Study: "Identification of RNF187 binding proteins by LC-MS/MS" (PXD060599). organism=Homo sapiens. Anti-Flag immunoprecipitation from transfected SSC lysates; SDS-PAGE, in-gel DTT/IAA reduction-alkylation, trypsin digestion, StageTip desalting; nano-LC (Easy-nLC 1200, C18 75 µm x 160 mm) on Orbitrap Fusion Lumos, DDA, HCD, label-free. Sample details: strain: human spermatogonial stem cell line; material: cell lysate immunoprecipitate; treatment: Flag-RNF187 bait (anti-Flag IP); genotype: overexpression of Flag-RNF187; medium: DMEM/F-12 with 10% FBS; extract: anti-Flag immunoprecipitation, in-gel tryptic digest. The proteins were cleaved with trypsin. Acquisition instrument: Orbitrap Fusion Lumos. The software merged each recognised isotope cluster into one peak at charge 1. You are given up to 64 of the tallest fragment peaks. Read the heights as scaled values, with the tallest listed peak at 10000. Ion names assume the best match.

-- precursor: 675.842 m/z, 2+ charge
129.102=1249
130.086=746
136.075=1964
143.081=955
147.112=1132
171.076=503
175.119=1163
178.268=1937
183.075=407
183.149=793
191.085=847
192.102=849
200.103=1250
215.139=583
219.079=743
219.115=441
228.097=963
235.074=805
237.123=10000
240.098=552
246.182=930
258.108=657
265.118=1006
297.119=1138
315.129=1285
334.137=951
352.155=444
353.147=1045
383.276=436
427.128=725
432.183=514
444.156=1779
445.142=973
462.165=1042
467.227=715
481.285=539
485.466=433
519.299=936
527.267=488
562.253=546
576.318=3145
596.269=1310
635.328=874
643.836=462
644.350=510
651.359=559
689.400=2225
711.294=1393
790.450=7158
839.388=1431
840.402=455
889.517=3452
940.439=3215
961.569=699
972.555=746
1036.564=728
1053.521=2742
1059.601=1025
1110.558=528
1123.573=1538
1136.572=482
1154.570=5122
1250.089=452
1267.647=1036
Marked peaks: 147.112: y1 | 246.182: y2 | 519.299: y4 | 576.318: y5 | 689.400: y6 | 790.450: y7 | 889.517: y8 | 1036.564: y9 | 1123.573: y10 | 228.097: b2 | 315.129: b3 | 462.165: b4 | 129.102: y1-H2O | 130.086: y1-NH3 | 972.555: y9-CH4SO | 297.119: b3-H2O | 444.156: b4-H2O | 445.142: b4-NH3 | 200.103: a2
Best candidate: [Delta:H(2)C(2)]-SNSM[Oxidation]VTLGC[Carbamidomethyl]LVK (confidence 85%)
Calculated monoisotopic mass: 1349.6683 Da
Matched intensity: 38%
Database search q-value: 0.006
Observed mass: 1349.669 Da
Residues the ladder does not order: S1-N2, C9-L10